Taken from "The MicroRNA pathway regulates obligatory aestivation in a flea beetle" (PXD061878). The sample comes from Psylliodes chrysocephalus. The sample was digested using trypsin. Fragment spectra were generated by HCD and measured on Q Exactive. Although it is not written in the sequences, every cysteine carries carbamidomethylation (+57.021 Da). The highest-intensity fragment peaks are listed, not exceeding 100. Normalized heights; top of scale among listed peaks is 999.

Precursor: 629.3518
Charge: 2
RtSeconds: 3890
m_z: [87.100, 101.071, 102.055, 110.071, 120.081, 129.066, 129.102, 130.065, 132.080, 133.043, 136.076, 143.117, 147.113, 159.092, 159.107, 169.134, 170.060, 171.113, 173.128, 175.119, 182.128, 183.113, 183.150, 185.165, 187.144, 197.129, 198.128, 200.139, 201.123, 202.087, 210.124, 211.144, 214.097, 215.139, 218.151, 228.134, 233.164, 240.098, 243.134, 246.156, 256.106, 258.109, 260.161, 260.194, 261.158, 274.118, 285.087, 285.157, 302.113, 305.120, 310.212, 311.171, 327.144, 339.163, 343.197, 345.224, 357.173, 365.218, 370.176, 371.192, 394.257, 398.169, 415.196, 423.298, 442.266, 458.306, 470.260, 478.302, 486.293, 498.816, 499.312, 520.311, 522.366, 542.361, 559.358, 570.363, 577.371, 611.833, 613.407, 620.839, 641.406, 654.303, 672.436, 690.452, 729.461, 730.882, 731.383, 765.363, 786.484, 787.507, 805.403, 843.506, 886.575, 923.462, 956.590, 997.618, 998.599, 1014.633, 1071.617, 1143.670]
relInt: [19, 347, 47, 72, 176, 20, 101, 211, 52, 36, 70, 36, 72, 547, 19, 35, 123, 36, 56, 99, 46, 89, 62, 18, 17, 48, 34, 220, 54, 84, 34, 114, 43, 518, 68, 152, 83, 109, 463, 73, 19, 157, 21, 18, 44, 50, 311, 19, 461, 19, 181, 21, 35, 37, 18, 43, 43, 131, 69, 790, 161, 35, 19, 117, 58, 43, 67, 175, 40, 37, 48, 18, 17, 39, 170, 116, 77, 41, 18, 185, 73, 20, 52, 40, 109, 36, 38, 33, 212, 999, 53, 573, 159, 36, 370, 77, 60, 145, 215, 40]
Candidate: WDLGGGITLVAR
Estimated confidence: 0.99
Calculated monoisotopic mass: 1256.6877 Da
Precursor mass error: +1.1 ppm
Explained intensity: 29%
Bond coverage: 11 of 11
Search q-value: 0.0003
From protein: Eukaryotic translation initiation factor 3 subunit D (PSYICH_LOCUS6663, A0A9P0CMT1)
Location: 366-377
Neutral mass: 1256.689 Da
Peak assignments:
159.09 imm W
175.12 y1
228.13 internal-LGG
246.16 y2
274.12 a2
285.16 internal-LGGG
302.11 b2
345.22 y3
415.20 b3
458.31 y4
559.36 y5
620.84 prec-NH3^2
672.44 y6
729.46 y7
786.48 y8
843.51 y9
956.59 y10
1071.62 y11
Probable second peptide in the scan: IEQVPLVLFAK [z=2] - y1 147.11, y2 218.15, b2 243.13, y3 365.22, b3 371.19, b4 470.26, y4 478.30, y5 577.37, y6 690.45, y7 787.51, y8 886.58, y9 1014.63, y10 1143.67